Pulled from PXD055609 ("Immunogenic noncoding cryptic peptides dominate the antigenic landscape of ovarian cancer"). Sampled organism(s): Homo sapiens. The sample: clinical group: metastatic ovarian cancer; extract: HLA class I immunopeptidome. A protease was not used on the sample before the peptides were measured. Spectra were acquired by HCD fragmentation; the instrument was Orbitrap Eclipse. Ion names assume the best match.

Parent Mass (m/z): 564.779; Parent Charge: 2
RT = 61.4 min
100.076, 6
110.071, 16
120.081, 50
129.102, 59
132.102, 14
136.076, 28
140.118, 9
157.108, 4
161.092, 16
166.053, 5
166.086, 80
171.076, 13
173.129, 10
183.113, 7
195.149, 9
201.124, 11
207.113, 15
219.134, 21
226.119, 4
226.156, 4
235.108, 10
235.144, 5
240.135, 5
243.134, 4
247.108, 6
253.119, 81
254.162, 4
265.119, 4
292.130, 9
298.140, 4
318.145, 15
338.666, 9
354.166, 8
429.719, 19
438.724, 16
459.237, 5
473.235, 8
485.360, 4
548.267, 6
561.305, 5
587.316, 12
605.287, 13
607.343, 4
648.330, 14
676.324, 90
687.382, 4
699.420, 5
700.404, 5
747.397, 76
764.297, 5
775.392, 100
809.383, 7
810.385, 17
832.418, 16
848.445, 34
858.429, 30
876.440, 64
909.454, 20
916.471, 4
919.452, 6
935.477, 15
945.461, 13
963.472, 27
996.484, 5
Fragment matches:
166.086 y1 +F
253.119 y2 +S
354.166 y3 +T
254.162 b2 +RP
548.267 b4 +MY
605.287 b5 +G
676.324 b6 +A
338.666 b6++
775.392 b7 +V
876.440 b8 +T
438.724 b8++
963.472 b9 +S
235.108 y2-H2O
858.429 b8-H2O
429.719 b8-H2O++
945.461 b9-H2O
473.235 b9-H2O++
648.330 a6
747.397 a7
848.445 a8
935.477 a9
173.129 VT-CO internal
183.113 VT-H2O internal
201.124 VT internal
292.130 YGA internal
120.081 immonium F
136.076 immonium Y
Candidate: RPMYGAVTSF
ID confidence: very strong
Mods: none
Formula: C51H77N13O14S
Monoisotopic mass: 1127.5434 Da
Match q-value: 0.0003
Protein: F-box only protein 4 (FBXO4, Q9UKT5)
Measured neutral mass: 1127.543 Da